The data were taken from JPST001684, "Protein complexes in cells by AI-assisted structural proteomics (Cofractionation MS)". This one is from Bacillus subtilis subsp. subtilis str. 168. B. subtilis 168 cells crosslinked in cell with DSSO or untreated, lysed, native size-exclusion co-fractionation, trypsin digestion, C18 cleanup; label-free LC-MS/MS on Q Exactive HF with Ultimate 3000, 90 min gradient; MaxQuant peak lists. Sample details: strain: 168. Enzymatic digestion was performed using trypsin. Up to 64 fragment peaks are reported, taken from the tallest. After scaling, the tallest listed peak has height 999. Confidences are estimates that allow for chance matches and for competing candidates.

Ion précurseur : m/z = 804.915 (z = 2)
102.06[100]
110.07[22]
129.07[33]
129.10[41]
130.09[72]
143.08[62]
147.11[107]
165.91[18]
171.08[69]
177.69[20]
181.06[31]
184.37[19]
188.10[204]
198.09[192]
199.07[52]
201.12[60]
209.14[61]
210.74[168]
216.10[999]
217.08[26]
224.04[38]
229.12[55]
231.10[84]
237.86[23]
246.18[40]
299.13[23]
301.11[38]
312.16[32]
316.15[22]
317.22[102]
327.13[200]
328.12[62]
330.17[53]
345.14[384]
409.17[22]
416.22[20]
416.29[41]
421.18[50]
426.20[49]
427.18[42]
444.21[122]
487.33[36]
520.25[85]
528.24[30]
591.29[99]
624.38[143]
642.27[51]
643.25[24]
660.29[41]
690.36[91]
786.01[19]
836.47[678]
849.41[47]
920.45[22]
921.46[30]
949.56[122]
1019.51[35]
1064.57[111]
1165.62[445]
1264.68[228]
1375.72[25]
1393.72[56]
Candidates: {"NTEVTDIPDHAVAVK": "99%"}
Chemical formula: C69H113N19O25
Matched intensity: 86%
Bond coverage: 12 of 14
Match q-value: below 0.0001
Assigned peaks:
ion	m/z
imm(E)	102.06
imm(H)	110.07
y1-H2O	129.10
y1-NH3	130.09
y1	147.11
a2	188.10
b2-H2O	198.09
b2-NH3	199.07
internal-VT	201.12
b2	216.10
internal-TD	217.08
internal-EV	229.12
internal-TE	231.10
y2	246.18
internal-TEV-H2O	312.16
internal-VTD	316.15
y3	317.22
b3-H2O	327.13
b3-NH3	328.12
internal-TEV	330.17
b3	345.14
a4	416.22
y4	416.29
internal-PDHA	421.18
b4-H2O	426.20
b4-NH3	427.18
b4	444.21
y5	487.33
internal-PDHAV	520.25
b5-NH3	528.24
internal-PDHAVA	591.29
y6	624.38
b6-H2O	642.27
b6-NH3	643.25
b6	660.29
y8	836.47
y9	949.56
y10	1064.57
y11	1165.62
y12	1264.68
y13-H2O	1375.72
y13	1393.72